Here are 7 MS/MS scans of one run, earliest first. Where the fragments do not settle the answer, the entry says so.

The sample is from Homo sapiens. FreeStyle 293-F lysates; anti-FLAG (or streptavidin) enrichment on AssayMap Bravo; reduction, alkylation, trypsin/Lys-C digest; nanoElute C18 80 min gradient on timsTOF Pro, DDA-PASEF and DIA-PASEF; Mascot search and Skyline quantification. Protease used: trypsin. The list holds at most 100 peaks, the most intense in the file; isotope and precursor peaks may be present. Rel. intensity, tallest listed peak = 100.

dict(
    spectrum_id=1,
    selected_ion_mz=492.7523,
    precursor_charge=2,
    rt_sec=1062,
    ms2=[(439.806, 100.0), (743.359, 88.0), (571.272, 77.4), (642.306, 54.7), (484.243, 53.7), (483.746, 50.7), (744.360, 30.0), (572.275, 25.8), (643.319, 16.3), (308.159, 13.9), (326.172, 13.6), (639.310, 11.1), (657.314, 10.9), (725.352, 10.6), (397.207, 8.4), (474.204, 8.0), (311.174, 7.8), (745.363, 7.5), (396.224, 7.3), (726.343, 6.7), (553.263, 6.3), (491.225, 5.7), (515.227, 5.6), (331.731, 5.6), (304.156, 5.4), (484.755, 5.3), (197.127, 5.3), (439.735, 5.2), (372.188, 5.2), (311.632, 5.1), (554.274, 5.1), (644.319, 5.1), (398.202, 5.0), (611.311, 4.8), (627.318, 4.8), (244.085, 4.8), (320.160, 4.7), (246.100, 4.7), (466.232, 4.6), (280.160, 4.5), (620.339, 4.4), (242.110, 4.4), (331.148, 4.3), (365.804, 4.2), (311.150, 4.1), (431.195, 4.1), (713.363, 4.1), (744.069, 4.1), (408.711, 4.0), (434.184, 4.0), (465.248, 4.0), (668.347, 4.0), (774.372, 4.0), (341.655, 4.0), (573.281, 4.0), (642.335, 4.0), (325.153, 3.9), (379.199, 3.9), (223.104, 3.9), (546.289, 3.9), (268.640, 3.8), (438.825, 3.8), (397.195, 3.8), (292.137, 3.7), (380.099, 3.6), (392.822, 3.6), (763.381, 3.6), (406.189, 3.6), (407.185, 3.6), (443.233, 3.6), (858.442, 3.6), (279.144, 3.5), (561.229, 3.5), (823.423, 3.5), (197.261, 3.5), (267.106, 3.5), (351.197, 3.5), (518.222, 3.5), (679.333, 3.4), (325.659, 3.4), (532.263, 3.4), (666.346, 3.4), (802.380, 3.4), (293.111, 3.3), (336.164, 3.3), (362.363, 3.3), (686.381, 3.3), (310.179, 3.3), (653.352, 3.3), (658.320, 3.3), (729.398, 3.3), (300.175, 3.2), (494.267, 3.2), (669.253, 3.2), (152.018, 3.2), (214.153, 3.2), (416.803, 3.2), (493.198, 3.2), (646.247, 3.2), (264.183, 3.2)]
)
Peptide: QITASSSYK 99%
Error: -2.4 ppm
From protein: Lactadherin (MFGE8, Q08431)
Peak labels: a2 at 214.153 | y2 at 310.179 | b3-NH3 at 326.172 | y7²⁺ at 372.188 | y3-H2O at 379.199 | b4-H2O at 396.224 | y3 at 397.207 | y4-H2O at 466.232 | prec-H2O²⁺ at 483.746 | y4 at 484.243 | y5-H2O at 553.263 | y5 at 571.272 | y5 iso1 at 572.275 | y5 iso2 at 573.281 | y6 at 642.306 | b7-H2O at 657.314 | b7-H2O iso1 at 658.320 | y7-H2O at 725.352 | y7-NH3 at 726.343 | y7 at 743.359 | y7 iso1 at 744.360 | y7 iso2 at 745.363

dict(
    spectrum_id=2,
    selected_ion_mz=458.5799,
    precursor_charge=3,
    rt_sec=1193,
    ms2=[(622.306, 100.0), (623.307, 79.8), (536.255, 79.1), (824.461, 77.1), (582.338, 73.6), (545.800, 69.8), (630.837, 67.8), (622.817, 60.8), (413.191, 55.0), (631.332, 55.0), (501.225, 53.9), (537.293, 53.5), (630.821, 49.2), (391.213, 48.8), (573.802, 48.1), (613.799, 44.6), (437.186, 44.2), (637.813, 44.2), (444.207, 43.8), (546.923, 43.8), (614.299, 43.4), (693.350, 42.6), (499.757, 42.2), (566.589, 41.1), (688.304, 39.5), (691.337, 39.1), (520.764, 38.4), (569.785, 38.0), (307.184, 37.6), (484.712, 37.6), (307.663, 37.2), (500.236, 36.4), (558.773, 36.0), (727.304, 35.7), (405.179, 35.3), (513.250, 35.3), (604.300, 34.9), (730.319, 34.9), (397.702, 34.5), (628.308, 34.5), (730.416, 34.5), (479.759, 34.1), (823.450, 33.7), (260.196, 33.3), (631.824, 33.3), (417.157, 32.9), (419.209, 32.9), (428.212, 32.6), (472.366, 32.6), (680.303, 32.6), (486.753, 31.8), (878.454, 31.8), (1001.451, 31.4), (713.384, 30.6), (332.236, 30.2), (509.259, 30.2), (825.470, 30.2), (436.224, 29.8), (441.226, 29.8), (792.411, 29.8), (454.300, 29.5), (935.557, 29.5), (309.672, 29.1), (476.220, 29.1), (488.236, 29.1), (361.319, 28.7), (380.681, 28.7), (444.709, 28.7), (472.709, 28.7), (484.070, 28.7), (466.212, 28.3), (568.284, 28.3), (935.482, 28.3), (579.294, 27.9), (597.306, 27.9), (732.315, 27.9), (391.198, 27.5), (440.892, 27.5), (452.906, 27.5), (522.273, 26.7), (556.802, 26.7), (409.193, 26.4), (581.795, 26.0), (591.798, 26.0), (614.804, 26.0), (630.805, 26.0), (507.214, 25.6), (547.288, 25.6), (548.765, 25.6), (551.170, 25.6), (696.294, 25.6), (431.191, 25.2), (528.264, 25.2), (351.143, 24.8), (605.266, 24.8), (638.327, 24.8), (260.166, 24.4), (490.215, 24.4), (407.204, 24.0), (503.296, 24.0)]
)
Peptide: LNGHQLENHALK 90%
Error: -2.4 ppm
From protein: Insulin-like growth factor 2 mRNA-binding protein 1 (IGF2BP1, Q9NZI8)
Peak labels: y2 at 260.196 | b4-NH3 at 405.179 | prec-NH3³⁺ at 452.906 | b9-H2O²⁺ at 513.250 | b10-H2O²⁺ at 548.765 | y10²⁺ at 573.802 | y5 at 582.338 | y11-NH3²⁺ at 622.306 | y11²⁺ at 630.821 | b7 at 792.411 | y7 at 824.461 | y7 iso1 at 825.470 | y8-NH3 at 935.482

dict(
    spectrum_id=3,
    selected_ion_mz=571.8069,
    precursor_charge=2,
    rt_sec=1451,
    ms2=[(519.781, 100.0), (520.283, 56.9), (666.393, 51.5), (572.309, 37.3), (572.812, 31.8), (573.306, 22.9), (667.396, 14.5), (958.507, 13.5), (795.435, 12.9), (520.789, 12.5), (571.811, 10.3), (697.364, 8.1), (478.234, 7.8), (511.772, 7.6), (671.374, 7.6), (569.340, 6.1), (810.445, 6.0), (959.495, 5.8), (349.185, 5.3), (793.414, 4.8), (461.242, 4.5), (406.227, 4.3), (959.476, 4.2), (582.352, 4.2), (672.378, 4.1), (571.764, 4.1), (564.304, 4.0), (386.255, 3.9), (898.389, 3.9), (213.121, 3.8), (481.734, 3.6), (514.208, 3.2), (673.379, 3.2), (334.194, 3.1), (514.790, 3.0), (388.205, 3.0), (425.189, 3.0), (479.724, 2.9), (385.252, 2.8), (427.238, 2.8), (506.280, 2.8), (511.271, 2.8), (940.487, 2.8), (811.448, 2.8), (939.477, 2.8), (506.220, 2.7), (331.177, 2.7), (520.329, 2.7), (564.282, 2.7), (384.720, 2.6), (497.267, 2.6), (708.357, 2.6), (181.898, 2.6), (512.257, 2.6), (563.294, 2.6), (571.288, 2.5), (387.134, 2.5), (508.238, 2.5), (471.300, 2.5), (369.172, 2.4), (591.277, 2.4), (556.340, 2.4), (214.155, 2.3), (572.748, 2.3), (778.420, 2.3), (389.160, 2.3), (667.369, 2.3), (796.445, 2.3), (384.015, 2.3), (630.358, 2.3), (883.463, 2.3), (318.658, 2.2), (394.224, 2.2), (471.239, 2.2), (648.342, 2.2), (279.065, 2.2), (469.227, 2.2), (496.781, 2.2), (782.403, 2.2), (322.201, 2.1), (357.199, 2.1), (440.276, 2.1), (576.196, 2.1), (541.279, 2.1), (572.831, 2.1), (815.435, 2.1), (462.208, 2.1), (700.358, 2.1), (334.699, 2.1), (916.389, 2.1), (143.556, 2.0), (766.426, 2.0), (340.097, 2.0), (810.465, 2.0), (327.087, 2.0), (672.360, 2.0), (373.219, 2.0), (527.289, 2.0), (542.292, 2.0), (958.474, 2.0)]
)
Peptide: not identified

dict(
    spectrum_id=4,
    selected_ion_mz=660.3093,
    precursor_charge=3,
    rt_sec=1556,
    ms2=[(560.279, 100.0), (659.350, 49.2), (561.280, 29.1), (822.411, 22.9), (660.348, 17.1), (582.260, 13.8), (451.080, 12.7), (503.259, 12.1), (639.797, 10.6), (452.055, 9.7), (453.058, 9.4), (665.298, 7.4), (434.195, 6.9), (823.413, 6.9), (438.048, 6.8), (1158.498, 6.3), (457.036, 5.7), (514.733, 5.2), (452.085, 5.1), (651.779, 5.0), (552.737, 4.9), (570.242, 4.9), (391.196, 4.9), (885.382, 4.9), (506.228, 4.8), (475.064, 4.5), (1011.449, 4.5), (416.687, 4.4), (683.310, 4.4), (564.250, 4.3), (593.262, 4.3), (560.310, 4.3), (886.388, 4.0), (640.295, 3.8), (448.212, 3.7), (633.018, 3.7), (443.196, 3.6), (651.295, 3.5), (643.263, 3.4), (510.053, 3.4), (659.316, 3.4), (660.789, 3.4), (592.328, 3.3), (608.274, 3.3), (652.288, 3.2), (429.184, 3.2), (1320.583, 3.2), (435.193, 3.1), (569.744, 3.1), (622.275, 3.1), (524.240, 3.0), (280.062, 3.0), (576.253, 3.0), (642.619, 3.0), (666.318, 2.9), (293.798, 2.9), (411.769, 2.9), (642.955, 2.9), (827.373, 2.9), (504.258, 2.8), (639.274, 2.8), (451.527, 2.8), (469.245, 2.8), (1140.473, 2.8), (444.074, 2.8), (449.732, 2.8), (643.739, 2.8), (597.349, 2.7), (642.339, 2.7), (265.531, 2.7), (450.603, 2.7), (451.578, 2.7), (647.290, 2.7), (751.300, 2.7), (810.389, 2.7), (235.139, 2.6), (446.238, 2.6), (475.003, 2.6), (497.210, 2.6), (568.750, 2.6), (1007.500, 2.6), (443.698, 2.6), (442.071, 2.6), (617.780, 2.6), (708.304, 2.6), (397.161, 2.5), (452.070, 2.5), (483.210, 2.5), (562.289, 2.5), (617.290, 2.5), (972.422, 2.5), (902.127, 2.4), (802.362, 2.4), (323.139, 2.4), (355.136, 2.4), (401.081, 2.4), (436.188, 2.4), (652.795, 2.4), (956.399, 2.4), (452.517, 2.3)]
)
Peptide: no reliable match

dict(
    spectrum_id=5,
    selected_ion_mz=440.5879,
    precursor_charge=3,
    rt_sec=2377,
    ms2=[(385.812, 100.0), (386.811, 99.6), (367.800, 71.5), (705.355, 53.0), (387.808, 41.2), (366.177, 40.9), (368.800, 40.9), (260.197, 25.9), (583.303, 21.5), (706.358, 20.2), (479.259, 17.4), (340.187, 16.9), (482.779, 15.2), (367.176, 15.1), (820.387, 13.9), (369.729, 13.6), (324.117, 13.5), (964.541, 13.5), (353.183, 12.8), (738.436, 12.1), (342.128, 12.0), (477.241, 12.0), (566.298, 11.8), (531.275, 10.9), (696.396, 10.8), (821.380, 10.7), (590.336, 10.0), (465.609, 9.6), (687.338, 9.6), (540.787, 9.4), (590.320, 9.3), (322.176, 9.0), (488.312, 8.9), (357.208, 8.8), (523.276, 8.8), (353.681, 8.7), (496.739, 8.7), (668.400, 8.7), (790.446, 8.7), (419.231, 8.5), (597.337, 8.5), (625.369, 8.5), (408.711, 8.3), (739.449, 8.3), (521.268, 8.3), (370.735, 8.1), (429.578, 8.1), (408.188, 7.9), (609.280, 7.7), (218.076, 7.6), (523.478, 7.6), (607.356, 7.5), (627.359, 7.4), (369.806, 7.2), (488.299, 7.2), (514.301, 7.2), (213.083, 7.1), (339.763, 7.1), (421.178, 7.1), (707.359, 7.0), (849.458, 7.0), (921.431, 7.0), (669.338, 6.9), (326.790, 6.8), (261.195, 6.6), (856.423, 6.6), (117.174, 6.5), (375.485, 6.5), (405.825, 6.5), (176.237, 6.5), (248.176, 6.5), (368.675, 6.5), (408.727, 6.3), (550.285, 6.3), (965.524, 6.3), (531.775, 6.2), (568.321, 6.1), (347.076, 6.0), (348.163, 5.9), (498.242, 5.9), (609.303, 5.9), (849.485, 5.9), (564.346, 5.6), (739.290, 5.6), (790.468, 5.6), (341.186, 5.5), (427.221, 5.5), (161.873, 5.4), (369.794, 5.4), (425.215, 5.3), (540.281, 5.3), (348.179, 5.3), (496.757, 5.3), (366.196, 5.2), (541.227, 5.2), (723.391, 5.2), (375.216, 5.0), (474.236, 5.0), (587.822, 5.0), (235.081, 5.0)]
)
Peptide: not identified

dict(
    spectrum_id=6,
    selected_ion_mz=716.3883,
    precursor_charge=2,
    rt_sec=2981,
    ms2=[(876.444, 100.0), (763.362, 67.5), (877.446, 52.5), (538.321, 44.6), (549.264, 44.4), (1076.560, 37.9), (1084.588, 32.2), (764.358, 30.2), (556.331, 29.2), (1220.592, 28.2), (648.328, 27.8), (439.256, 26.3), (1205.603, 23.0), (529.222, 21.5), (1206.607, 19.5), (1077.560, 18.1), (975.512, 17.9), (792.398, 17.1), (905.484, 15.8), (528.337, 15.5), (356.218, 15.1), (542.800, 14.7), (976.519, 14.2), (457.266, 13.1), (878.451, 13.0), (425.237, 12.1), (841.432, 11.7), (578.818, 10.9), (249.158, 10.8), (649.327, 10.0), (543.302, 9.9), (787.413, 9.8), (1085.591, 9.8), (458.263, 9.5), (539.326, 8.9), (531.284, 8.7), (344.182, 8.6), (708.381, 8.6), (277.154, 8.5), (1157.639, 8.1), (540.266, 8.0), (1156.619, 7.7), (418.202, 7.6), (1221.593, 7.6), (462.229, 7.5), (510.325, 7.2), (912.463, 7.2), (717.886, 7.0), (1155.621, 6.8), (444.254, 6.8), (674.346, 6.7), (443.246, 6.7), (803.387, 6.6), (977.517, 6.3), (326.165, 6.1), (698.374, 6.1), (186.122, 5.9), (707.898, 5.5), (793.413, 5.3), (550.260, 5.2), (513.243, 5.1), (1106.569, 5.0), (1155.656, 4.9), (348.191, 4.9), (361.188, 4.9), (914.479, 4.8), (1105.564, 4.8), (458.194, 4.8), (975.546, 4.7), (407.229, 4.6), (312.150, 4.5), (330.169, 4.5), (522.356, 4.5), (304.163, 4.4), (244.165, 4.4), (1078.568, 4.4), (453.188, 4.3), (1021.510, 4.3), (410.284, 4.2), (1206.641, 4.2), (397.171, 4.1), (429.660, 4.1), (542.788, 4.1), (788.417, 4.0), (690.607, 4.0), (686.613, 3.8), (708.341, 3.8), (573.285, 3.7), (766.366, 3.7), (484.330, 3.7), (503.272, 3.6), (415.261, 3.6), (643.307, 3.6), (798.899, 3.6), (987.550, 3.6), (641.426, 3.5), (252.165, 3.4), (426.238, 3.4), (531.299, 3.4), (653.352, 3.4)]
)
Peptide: LLETVIDVSTADR 99%
Error: +0.3 ppm
From protein: Gem-associated protein 4 (GEMIN4, P57678)
Peak labels: int ETV at 330.169 | int LET at 344.182 | b3 at 356.218 | y3 at 361.188 | b4-H2O at 439.256 | b4 at 457.266 | y4 at 462.229 | a5 at 528.337 | b5-H2O at 538.321 | b5-H2O iso1 at 539.326 | y5 at 549.264 | b5 at 556.331 | y6 at 648.328 | y6 iso1 at 649.327 | y7 at 763.362 | y8 at 876.444 | y8 iso1 at 877.446 | y8 iso2 at 878.451 | y9 at 975.512 | y10 at 1076.560 | y10 iso1 at 1077.560 | y10 iso2 at 1078.568 | y11 at 1205.603 | y11 iso1 at 1206.607
Likely also present: NVDEAINFINER (2+), giving y2 at 304.163 | y3 at 418.202 | b5 at 529.222 | y6 at 792.398 | y7 at 905.484 | y8 at 976.519 | y9 at 1105.564 | y10 at 1220.592

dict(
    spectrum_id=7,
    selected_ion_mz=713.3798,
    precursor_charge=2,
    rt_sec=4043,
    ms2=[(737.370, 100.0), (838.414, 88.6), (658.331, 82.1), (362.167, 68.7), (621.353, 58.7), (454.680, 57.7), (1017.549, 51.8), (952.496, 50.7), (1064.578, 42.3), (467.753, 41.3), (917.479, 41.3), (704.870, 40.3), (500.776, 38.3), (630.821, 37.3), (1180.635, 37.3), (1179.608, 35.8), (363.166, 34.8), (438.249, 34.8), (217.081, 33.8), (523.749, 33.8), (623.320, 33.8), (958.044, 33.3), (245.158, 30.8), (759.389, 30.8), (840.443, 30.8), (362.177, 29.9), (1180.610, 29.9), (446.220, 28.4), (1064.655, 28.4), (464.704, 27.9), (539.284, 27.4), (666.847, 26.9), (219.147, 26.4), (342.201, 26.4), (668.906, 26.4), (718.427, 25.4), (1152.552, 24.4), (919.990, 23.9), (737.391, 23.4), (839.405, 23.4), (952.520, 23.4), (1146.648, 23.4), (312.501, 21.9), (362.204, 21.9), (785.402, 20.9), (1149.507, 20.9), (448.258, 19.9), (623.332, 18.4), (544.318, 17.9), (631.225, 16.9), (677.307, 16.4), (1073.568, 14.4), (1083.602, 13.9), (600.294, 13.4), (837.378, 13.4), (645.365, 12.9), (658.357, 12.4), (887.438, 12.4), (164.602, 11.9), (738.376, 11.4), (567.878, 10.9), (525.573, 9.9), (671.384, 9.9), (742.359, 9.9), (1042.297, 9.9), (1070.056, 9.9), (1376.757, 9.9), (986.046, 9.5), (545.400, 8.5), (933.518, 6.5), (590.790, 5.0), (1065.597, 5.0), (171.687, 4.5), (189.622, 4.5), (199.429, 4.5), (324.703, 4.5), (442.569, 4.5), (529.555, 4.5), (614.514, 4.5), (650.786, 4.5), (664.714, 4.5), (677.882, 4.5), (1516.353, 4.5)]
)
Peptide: FVDILTNWYVR 99%
Error: -0.1 ppm
From protein: Isoleucine--tRNA ligase, cytoplasmic (IARS1, P41252)
Peak labels: a2 at 219.147 | int DIL at 342.201 | b3 at 362.167 | y4 at 623.332 | prec-NH3²⁺ at 704.870 | y5 at 737.370 | y5 iso1 at 738.376 | b7-H2O at 785.402 | y6 at 838.414 | y8 at 1064.578 | b9 at 1152.552 | y9 at 1179.608 | y9 iso1 at 1180.610